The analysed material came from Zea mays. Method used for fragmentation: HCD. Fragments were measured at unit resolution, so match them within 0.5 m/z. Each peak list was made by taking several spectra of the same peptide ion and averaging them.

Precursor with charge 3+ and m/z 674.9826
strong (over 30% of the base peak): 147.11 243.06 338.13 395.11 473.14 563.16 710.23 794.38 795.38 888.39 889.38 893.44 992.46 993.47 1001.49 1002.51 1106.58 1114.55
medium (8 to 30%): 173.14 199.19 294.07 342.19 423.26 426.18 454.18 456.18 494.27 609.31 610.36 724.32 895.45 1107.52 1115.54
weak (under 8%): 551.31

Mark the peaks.
147.11,y1
294.07,y4(2+)
395.11,b3
456.18,y3-17
473.14,y3
563.16,b5
710.23,b6
888.39,y7
889.38,y7 isotope
1001.49,y8
1002.51,y8 isotope
1114.55,y9
1115.54,y9 isotope

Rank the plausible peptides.
M[Oxidation]SC[Carbamidomethyl]PAM[Oxidation]AQLLSNTLYYK
Match confidence: confident, 99%

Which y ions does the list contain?
y1, y3, y4, y7, y8 and y9.

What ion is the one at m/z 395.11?
Identity of m/z 395.11: b3 - the first 3 residues (MSC), charge 1+.

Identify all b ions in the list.
b3, b5 and b6.